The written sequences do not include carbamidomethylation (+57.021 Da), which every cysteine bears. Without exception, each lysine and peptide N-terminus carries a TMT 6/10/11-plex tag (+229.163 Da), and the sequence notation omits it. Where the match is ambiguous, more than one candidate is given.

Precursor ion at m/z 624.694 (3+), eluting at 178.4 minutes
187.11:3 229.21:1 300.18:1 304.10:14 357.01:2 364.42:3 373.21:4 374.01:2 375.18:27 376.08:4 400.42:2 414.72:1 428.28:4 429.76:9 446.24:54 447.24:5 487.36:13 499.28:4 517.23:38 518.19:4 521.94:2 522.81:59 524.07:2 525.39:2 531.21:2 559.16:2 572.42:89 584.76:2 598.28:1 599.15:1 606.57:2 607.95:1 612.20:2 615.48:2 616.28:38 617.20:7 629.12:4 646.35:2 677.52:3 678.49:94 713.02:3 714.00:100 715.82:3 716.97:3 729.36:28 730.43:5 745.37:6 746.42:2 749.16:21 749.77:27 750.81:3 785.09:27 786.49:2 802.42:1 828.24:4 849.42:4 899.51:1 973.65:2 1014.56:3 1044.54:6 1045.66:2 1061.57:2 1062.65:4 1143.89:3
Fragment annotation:
y2: 304.10
y3: 375.18
y4: 446.24
y5: 517.23
y6: 616.28
y7: 729.36
y9: 899.51
y10: 1014.56
b4: 646.35
b5: 745.37
b6^2: 429.76
b7^2: 487.36
b8: 1044.54
b8^2: 522.81
b9^2: 572.42
b11^2: 678.49
b12^2: 714.00
b13^2: 749.77
b14^2: 785.09
b15^2: 849.42
y4-H2O: 428.28
y3 iso1: 376.08
y4 iso1: 447.24
y5 iso1: 518.19
y6 iso1: 617.20
y7 iso1: 730.43
b5 iso1: 746.42
b8 iso1: 1045.66
Best match: SIESVLDAVLVAAAER - 99%
Modifications: only the fixed ones; Monoisotopic mass: 1871.0567 Da; Cleavages seen: 12 of 15; Protein: Vps51 (PAPYR_5388, A0ABQ8UI03); Measured neutral mass: 1871.060 Da

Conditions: Sample organism: Paratrimastix pyriformis. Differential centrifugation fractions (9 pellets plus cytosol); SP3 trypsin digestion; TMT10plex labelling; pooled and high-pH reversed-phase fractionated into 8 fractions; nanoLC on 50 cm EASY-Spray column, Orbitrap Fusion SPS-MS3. Sample details: material: cells; tmt channels: differential centrifugation subcellular fractions (LOPIT). The peptides result from digestion with trypsin. These are CID spectra acquired on Orbitrap Fusion. Fragment tolerance: 0.5 m/z.